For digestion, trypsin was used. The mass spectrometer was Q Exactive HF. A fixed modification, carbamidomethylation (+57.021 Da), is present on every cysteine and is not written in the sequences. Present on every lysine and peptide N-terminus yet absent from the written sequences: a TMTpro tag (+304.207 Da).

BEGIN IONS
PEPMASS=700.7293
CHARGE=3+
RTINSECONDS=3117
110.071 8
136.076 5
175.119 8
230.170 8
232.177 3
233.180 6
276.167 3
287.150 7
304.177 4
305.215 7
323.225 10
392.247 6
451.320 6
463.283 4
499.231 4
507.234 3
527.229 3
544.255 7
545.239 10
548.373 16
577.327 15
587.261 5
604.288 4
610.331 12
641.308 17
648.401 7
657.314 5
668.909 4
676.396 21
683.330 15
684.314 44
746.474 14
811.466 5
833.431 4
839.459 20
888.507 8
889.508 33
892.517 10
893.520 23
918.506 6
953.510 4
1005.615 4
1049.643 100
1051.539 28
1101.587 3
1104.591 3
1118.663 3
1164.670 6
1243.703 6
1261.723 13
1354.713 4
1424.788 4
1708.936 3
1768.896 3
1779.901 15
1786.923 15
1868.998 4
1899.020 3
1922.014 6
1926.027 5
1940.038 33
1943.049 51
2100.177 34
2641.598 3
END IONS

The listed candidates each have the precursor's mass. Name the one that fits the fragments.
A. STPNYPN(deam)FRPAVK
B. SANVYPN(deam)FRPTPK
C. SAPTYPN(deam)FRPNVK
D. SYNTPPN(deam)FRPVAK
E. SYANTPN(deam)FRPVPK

Candidate B: SANVYPN(deam)FRPTPK. Matched b and y ions: 3 for A, 15 for B, 4 for C, 3 for D and 4 for E.

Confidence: 0.99
Interpreted peaks: 451.320 (y1); 548.373 (y2); 746.474 (y4); 1049.643 (y6); 1164.670 (y7); 1261.723 (y8); 1424.788 (y9); 1708.936 (y12); 392.247 (b1); 463.283 (b2); 577.327 (b3); 676.396 (b4); 839.459 (b5); 1051.539 (b7); 1354.713 (b9); 1243.703 (y8-H2O); 918.506 (b6-H2O); 648.401 (a4); 811.466 (a5); 2100.177 (prec); 136.076 (imm Y); 305.215 (cleaved tag)